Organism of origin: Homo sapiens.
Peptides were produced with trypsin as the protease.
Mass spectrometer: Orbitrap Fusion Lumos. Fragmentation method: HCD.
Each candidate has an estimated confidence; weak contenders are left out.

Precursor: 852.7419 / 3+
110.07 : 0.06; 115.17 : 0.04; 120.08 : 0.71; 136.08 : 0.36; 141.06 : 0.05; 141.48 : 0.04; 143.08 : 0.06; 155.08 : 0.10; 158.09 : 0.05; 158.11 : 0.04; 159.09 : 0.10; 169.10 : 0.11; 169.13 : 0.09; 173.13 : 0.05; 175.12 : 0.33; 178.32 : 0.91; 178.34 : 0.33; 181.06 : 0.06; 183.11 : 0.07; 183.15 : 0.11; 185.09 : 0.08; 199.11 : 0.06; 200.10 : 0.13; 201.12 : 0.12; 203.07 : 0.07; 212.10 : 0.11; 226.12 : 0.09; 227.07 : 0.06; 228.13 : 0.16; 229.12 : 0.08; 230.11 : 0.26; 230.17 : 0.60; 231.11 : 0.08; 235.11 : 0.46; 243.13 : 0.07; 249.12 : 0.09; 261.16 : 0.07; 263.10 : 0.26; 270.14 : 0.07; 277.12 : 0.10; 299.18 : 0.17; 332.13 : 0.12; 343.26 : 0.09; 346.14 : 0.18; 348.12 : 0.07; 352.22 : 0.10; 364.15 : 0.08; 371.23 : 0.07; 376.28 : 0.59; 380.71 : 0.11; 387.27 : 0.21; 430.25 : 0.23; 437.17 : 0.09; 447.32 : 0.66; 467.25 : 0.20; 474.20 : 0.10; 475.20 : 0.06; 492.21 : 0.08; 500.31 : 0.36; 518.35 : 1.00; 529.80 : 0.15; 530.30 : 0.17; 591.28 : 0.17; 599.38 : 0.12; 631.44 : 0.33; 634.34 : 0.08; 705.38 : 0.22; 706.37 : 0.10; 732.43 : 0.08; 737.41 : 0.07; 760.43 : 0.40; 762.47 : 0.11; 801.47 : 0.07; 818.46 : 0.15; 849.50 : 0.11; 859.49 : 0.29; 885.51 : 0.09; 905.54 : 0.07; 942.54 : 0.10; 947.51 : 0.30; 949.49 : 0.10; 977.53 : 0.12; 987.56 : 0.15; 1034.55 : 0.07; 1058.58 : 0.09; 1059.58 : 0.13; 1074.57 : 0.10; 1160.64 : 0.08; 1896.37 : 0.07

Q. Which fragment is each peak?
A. y1+ +K(tmt) 376.28 | y2+ +A 447.32 | y3+ +A 518.35 | y4+ +I 631.44 | y5+ +M 762.47 | y6+ +S 849.50 | b2+ +DF 263.10 | b3+ +T 364.15 | b4+ +Q 492.21 | b5+ +V 591.28 | b3-H2O+ 346.14 | b4-H2O+ 474.20 | a2+ 235.11 | int. ESM 348.12 | int. DSYA 437.17 | Imm-F 120.08 | Imm-Y 136.08 | cleaved tag 230.17

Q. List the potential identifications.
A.
1. DFTQVFDSYAQFEESMIAAK(tmt) (prob. 99%)

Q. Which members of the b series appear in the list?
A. b2, b3, b4 and b5.

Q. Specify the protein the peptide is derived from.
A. Pre-mRNA-splicing factor SYF1 (XAB2, Q9HCS7), residues 291 to 310.

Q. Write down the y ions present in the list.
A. y1, y2, y3, y4, y5 and y6.

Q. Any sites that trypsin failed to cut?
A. There are none.